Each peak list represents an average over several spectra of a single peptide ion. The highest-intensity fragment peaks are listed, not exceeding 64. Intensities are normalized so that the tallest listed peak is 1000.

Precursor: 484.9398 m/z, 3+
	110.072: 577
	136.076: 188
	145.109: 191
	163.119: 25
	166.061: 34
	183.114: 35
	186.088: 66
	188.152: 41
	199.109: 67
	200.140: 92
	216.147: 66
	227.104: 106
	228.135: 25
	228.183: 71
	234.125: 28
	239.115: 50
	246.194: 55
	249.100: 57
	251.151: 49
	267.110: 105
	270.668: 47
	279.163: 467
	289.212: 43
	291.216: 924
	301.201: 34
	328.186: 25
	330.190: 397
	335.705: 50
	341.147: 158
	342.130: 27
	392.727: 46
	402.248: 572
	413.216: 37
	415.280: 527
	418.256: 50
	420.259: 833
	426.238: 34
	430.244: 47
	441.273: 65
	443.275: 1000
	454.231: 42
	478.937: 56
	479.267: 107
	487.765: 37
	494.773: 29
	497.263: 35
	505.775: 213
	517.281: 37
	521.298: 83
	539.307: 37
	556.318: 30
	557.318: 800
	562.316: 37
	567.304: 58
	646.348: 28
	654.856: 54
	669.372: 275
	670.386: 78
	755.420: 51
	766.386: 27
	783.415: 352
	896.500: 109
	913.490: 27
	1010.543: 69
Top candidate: (itraq4)-ANLPENIHEK(itraq4) (0.99)
Chemical formula: C58[13C]6H105N17[15N]2O19
Monoisotopic mass: 1451.7976 Da
Share of listed intensity explained: 88%
Residues the ladder does not order: none
Fragment assignments:
110.072	immonium H
145.109	whole tag
188.152	a1
199.109	int PE-CO
200.140	int NL-CO
216.147	b1
227.104	int PE
228.135	int NL
239.115	int HE-CO
249.100	int HE-H2O
251.151	int IH
267.110	int HE
279.163	y3^2
291.216	y1
330.190	b2
335.705	y4^2
341.147	int PEN
392.727	y5^2
402.248	y2-H2O
415.280	a3
420.259	y2
443.275	b3
454.231	int NLPE
478.937	parent-H2O^3
479.267	parent-NH3^3
497.263	y7-NH3^2
505.775	y7^2
517.281	b8^2
539.307	y3-H2O
557.318	y3
562.316	y8^2
669.372	b5
670.386	b5 isotope
755.420	a6
766.386	b6-NH3
783.415	b6
896.500	b7
913.490	y6
1010.543	y7

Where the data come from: The sample analysed here came from Plasmodium falciparum. The experiment used HCD for fragmentation.